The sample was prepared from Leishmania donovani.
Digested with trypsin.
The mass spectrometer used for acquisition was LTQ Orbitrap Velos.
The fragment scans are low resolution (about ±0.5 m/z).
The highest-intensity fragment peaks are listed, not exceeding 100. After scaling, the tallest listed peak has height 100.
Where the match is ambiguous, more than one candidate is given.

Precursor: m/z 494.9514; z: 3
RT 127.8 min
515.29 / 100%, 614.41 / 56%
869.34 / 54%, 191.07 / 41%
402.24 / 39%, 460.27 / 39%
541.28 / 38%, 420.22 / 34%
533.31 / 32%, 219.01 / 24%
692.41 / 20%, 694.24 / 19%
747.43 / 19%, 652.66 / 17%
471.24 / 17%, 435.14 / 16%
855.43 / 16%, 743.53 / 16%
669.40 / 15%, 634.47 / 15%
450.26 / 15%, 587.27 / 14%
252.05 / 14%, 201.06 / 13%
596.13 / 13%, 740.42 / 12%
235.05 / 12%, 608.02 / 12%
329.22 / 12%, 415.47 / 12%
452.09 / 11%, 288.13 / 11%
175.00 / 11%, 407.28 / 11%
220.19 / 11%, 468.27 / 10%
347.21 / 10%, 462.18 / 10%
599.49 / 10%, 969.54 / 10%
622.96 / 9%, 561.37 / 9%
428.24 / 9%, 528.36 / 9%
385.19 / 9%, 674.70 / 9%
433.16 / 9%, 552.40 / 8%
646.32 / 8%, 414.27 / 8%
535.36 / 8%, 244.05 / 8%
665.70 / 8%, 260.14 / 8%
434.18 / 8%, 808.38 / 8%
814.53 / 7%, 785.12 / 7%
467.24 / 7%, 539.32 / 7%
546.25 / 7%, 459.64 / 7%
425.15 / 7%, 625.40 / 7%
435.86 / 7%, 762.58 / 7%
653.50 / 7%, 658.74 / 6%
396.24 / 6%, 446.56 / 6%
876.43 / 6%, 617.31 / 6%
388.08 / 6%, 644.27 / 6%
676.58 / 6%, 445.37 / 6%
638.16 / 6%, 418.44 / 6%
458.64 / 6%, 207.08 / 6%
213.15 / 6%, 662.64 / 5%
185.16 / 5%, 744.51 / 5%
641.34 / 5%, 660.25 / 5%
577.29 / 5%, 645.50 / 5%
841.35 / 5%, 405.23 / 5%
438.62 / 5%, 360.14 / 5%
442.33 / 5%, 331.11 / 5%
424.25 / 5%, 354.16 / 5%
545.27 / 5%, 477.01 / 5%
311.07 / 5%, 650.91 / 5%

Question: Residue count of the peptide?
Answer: Residue count: 14.

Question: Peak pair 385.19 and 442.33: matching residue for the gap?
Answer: The two peaks differ by 57.14; this matches glycine (G), residue mass 57.02.

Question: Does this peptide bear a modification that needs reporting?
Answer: No, none to report.

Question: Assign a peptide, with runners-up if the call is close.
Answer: LAAEGVQAEVINLR - 99%

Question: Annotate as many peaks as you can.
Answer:
ion	m/z
y1+	175.00
b2+	185.16
y2+	288.13
b4+	385.19
y3+	402.24
a5+	414.27
b5-H2O+	424.25
b9++	435.14
b5+	442.33
y4+	515.29
b6+ or b11++	541.28
y5+	614.41
b7+	669.40
b8+	740.42
y6+	743.53
y6+ 13C	744.51
y7+	814.53
b9+	869.34

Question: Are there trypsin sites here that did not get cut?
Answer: Missed cleavages: none.

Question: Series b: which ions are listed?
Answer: b2, b4, b5, b7, b8 and b9.

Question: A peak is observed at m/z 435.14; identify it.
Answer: Peak m/z 435.14 -> b9++: the first 9 residues (LAAEGVQAE), charge 2+.